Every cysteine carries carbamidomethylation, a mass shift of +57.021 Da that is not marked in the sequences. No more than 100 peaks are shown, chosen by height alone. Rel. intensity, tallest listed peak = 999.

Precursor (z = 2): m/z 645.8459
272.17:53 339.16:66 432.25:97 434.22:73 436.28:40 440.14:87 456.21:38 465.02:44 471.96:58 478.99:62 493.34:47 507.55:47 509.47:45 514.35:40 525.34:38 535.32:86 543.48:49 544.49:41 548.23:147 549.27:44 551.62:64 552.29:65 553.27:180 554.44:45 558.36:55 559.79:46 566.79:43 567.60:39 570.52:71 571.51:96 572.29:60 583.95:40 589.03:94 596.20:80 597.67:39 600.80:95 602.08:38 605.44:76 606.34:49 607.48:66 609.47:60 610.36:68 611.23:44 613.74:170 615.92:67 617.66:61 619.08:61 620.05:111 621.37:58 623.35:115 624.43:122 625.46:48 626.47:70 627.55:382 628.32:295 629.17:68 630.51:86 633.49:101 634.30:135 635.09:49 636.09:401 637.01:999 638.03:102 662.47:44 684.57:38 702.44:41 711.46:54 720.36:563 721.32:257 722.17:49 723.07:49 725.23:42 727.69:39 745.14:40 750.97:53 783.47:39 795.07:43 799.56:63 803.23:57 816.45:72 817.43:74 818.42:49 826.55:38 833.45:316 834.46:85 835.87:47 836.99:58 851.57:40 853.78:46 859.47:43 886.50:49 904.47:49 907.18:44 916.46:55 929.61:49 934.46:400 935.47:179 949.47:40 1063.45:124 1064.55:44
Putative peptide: IGSVTIATNMAGR, near certain
Explained intensity: 40% | Bonds covered: 5 of 12 | Residues whose order the peaks leave open: I1-V4, A7-T8, M10-R13
Fragment matches: b4-H2O (339.16), y4 (434.22), b5-H2O (440.14), y5 (548.23), y5 iso1 (549.27), b6-H2O (553.27), b6-H2O iso1 (554.44), b6 (571.51), b7-H2O (624.43), b7-H2O iso1 (625.46), precursor-H2O(2+) (637.01), y7-H2O (702.44), y7 (720.36), y7 iso1 (721.32), y8-NH3 (816.45), y8 (833.45), y8 iso1 (834.46), y9-H2O (916.46), y9 (934.46), y9 iso1 (935.47)

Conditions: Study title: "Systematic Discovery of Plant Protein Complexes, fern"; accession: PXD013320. The sample comes from Ceratopteris richardii. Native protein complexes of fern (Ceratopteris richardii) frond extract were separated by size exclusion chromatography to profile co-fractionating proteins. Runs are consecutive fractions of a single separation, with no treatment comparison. Recorded for this sample: run type: fraction series; material: frond extract; extract: native extract, size exclusion chromatography. For digestion, trypsin was used. The instrument was Orbitrap Fusion. Fragments were measured at unit resolution, so match them within 0.5 m/z.